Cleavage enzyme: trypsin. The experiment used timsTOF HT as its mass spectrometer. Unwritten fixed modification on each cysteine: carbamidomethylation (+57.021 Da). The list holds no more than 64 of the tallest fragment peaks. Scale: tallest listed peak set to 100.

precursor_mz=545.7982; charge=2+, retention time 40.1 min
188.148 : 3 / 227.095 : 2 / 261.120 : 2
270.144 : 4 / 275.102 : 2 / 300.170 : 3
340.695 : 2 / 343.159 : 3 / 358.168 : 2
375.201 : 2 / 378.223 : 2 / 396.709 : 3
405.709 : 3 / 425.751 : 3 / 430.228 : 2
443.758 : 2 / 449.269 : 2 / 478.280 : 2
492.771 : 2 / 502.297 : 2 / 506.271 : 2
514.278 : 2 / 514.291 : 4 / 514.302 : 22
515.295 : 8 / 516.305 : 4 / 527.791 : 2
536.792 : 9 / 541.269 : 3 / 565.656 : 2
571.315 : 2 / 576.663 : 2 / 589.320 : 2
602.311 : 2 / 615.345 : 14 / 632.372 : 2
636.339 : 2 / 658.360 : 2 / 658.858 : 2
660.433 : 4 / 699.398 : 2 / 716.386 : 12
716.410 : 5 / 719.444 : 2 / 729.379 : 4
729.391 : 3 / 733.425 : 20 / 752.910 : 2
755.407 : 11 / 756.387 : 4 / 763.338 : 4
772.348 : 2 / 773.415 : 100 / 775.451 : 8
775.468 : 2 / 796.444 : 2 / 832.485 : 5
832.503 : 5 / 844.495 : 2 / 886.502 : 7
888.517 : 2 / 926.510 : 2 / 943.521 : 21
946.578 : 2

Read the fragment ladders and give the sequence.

The precursor is at m/z 545.7982, its charge is 2+, and its neutral mass is 1089.582 Da.

y ladder, read from the C-terminal end, beginning with water plus a proton (19.018):
y? 514.302: +495.284 = a gap (residues unknown)
y? 615.345: +101.043 = T
y? 716.386: +101.041 = T
y? 773.415: +57.029 = G
y? 886.502: +113.087 = L/I
y? 943.521: +57.019 = G
Remainder from the last y ion to MH+: 147.07 = F

Together the steps give FGLGTT<495.284>, with each open stretch written as its mass. Leu and Ile weigh the same, so both are written L.

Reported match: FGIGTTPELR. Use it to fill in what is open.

PELR accounts for the 495.284 gap (calc. 495.281).
Peptide mass: 1089.582 Da (calculated).

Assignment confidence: almost certain
Ion assignments:
b(3)-H2O	300.17
b(4)	375.20
y(8)^2	443.76
y(4)	514.30
precursor-H2O^2	536.79
y(5)	615.35
y(6)	716.39
y(7)-H2O	755.41
y(7)-NH3	756.39
y(7)	773.42
y(8)	886.50
y(9)-NH3	926.51
y(9)	943.52